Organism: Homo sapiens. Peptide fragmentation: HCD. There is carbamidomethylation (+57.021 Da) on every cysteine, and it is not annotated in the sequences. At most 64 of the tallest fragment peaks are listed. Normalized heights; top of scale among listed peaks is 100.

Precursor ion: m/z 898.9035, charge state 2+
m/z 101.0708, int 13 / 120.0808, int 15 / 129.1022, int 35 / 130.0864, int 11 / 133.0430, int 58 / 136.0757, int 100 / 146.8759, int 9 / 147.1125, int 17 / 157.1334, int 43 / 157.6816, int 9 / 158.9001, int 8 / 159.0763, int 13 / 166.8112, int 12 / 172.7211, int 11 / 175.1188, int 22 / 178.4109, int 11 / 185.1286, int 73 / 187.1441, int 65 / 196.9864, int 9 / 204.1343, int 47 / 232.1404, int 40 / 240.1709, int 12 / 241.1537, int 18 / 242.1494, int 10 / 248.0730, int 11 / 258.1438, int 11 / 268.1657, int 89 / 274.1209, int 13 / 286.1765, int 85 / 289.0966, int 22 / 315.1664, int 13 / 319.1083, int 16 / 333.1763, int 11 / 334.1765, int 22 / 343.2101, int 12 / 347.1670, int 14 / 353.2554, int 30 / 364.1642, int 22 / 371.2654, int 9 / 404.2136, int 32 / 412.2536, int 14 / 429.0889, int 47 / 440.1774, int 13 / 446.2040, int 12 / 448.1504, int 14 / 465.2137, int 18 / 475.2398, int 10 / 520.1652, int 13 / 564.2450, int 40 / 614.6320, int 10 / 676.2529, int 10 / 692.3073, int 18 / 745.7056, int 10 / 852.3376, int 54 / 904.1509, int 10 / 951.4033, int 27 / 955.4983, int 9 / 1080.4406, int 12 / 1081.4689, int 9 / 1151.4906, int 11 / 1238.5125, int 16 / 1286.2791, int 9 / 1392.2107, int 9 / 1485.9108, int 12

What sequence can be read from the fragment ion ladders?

Precursor neutral mass is 1795.792 Da (m/z 898.9035, charge state 2+).

Series: y; read from: C-terminus; start: water plus a proton (19.018):
y1 147.1125: +128.0947 = K
y2 204.1343: +57.0218 = G
y3 333.1763: +129.0420 = E
y4 404.2136: +71.0373 = A
y5 564.2450: +160.0314 = C(+57.02)
y6 692.3073: +128.0623 = Q
y7 852.3376: +160.0303 = C(+57.02)
y8 951.4033: +99.0657 = V
y9 1080.4406: +129.0373 = E
y10 1151.4906: +71.0500 = A
y11 1238.5125: +87.0219 = S
From the last y ion to the whole peptide (MH+): 558.29 = unidentified residues

b ions in order from the N-terminus, measured from a proton (1.007):
b2 185.1286: +184.1213 = possibly A + L/I (order not shown)
b3 286.1765: +101.0479 = T

The complement of y 1238.5125 lies 273.12 from b 286.1765: possibly C(+57.02) + L/I, or S + W (order not shown)

Sequence with mass gaps: <gap 184.1213>T<gap 273.12>SAEVCQCAEGK.

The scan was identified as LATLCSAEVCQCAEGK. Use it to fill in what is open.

Gap 184.1213 -> LA (184.121)
Gap 273.12 -> LC[Carbamidomethyl] (273.115)
The peptide's calculated mass is 1795.790 Da.

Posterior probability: 99%
Assignments: immonium Q at 101.0708; y1-H2O at 129.1022; y1-NH3 at 130.0864; immonium C(cam) at 133.0430; y1 at 147.1125; a2 at 157.1334; int SA at 159.0763; b2 at 185.1286; y2 at 204.1343; b3-H2O at 268.1657; int LC at 274.1209; b3 at 286.1765; int CQ at 289.0966; y3-H2O at 315.1664; int CSA at 319.1083; y3 at 333.1763; y4 at 404.2136; int ATLC at 446.2040; int CSAE at 448.1504; int CQCA at 520.1652; y5 at 564.2450; y6 at 692.3073; y7 at 852.3376; y8 at 951.4033; y9 at 1080.4406; y10 at 1151.4906; y11 at 1238.5125